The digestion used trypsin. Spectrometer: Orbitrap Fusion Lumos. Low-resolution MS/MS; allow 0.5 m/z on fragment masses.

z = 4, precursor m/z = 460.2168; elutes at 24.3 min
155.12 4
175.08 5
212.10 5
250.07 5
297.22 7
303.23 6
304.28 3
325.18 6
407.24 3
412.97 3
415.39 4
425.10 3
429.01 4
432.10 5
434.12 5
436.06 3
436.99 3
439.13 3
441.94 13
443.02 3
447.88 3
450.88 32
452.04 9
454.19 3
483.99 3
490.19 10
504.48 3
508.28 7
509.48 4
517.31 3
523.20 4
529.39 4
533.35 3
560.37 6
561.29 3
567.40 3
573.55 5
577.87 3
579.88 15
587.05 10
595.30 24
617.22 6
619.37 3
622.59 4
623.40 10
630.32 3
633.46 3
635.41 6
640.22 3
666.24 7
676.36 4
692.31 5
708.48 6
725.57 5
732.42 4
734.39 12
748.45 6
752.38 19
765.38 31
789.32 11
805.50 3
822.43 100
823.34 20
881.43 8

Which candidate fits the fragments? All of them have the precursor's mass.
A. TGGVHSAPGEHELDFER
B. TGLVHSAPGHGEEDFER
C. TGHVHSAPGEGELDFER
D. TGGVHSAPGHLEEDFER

It's B: TGLVHSAPGHGEEDFER.

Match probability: 0.99
Assignments: {"y1": 175.08, "y3": 450.88, "y7": 881.43, "y10^2": 587.05, "y13^2": 734.39, "y16^3": 579.88, "b5": 508.28, "b6": 595.30, "b5-H2O or y13^3": 490.19, "y3 isotope": 452.04}